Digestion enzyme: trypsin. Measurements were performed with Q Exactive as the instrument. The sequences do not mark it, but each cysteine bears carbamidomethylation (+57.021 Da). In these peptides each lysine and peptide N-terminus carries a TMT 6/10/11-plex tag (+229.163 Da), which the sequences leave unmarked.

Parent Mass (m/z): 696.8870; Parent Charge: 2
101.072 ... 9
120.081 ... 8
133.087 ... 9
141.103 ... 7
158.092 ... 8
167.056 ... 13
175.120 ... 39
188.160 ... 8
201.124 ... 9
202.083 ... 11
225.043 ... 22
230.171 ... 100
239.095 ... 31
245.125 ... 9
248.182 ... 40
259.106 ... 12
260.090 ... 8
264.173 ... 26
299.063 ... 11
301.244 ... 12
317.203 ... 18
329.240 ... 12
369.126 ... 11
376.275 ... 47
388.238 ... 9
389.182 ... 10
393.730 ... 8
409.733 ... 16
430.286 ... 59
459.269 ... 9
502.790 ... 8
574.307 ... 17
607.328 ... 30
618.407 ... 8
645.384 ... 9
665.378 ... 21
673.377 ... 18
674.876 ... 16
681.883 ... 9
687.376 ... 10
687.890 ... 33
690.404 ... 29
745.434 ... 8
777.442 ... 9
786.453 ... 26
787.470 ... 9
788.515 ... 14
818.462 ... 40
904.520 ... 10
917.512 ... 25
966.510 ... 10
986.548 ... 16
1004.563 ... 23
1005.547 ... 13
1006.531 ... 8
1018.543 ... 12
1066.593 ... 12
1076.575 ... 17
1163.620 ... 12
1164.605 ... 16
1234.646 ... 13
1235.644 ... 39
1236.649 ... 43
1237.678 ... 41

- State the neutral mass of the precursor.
  1391.759 Da, where the mass equals 2 times (m/z − 1.00728).

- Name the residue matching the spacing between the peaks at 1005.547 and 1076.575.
  It works out to 71.028, which fits alanine (A) (residue mass 71.037).

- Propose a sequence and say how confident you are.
  SAGEVLMTISR - almost certain

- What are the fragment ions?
  y1-NH3	158.092
y1	175.120
cleaved tag	230.171
y2-NH3	245.125
b1	317.203
b2	388.238
b4	574.307
y5	607.328
a5	645.384
b5	673.377
parent-H2O²⁺	687.890
b6	786.453
b7	917.512
y9	1005.547
b8	1018.543
y10	1076.575

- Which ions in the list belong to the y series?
  y1, y5, y9 and y10.

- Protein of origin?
  WD repeat and FYVE domain-containing protein 3 (Wdfy3, Q6VNB8), residues 234 to 244.